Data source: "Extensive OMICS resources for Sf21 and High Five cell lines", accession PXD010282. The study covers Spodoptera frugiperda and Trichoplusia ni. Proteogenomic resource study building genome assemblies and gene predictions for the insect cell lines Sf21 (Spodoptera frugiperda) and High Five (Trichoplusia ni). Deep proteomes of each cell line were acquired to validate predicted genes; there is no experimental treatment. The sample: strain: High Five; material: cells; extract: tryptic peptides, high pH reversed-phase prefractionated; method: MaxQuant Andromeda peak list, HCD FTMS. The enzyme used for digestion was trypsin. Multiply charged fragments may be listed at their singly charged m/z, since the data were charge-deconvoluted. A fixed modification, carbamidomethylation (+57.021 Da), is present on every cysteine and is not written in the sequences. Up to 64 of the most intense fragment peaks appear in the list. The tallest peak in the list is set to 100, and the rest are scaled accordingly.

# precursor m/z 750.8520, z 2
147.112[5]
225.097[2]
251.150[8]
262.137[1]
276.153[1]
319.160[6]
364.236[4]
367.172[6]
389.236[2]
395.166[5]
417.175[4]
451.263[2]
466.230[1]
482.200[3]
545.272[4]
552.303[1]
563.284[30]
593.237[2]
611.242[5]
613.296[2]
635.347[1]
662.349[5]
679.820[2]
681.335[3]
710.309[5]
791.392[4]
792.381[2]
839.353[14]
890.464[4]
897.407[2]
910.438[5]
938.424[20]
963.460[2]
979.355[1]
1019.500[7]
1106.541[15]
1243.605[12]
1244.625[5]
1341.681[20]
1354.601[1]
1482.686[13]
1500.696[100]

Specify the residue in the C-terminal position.
K = lysine.

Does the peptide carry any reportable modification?
No, none.

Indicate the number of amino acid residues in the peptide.
14 residues.

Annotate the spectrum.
[(147.112, "y1"), (262.137, "y2"), (319.160, "y3"), (466.230, "y4"), (563.284, "y5"), (662.349, "y6"), (791.392, "y7"), (890.464, "y8"), (1019.500, "y9"), (1106.541, "y10"), (1243.605, "y11"), (679.820, "y12++"), (395.166, "b4"), (482.200, "b5"), (611.242, "b6"), (710.309, "b7"), (839.353, "b8"), (938.424, "b9"), (1354.601, "b13"), (545.272, "y5-H2O"), (613.296, "y11-H2O++"), (593.237, "b6-H2O"), (367.172, "a4"), (1500.696, "p"), (225.097, "internal HS"), (417.175, "internal PFGD")]

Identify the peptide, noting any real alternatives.
AADHSEVEVPFGDK - high, 99%

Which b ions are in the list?
b4, b5, b6, b7, b8, b9 and b13.